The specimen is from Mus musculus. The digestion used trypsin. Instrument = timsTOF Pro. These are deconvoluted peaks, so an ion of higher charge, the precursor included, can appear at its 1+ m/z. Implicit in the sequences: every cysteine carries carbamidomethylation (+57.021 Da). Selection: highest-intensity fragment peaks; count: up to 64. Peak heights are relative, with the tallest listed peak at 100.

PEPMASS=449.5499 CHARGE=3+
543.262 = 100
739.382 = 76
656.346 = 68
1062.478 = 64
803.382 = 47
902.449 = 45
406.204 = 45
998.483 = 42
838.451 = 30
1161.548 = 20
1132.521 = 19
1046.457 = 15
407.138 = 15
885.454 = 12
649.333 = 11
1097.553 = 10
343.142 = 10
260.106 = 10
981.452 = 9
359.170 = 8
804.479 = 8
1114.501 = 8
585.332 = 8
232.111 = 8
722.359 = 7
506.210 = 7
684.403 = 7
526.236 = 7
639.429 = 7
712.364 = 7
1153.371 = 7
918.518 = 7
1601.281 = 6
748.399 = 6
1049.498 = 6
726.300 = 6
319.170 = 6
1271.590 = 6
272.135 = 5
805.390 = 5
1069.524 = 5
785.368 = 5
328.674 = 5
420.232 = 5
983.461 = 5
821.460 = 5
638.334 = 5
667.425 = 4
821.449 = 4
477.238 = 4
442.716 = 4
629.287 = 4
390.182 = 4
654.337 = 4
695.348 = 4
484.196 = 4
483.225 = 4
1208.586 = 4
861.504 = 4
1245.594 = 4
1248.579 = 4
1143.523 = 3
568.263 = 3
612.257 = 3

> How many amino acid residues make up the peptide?
Number of residues: 12.

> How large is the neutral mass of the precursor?
1345.628 Da, the result of (m/z minus 1.00728) times 3.

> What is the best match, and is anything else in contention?
GQVCVM[Oxidation]IHSGSR, very strong

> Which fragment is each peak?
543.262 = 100 y5
739.382 = 76 y7-CH4SO
656.346 = 68 y6
1062.478 = 64 y9
803.382 = 47 y7
902.449 = 45 y8
406.204 = 45 y4
998.483 = 42 y9-CH4SO
838.451 = 30 y8-CH4SO
1161.548 = 20 y10
1132.521 = 19 ?
1046.457 = 15 ?
407.138 = 15 internal CVM[Oxidation]
885.454 = 12 ?
649.333 = 11 ?
1097.553 = 10 y10-CH4SO
343.142 = 10 ?
260.106 = 10 internal VC
981.452 = 9 ?
359.170 = 8 ?
804.479 = 8 ?
1114.501 = 8 ?
585.332 = 8 ?
232.111 = 8 internal VC-CO
722.359 = 7 ?
506.210 = 7 internal VCVM[Oxidation]
684.403 = 7 ?
526.236 = 7 ?
639.429 = 7 ?
712.364 = 7 ?
1153.371 = 7 ?
918.518 = 7 ?
1601.281 = 6 ?
748.399 = 6 ?
1049.498 = 6 ?
726.300 = 6 ?
319.170 = 6 y3
1271.590 = 6 y11-H2O
272.135 = 5 y5++
805.390 = 5 ?
1069.524 = 5 ?
785.368 = 5 y7-H2O
328.674 = 5 y6++
420.232 = 5 ?
983.461 = 5 ?
821.460 = 5 ?
638.334 = 5 y6-H2O
667.425 = 4 ?
821.449 = 4 ?
477.238 = 4 ?
442.716 = 4 ?
629.287 = 4 ?
390.182 = 4 ?
654.337 = 4 ?
695.348 = 4 ?
484.196 = 4 ?
483.225 = 4 ?
1208.586 = 4 ?
861.504 = 4 ?
1245.594 = 4 ?
1248.579 = 4 ?
1143.523 = 3 ?
568.263 = 3 ?
612.257 = 3 ?

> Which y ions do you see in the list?
y3, y4, y5, y6, y7, y8, y9 and y10.

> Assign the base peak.
The signal at m/z 543.262 is annotated y5: the last 5 residues (HSGSR), charge 1+.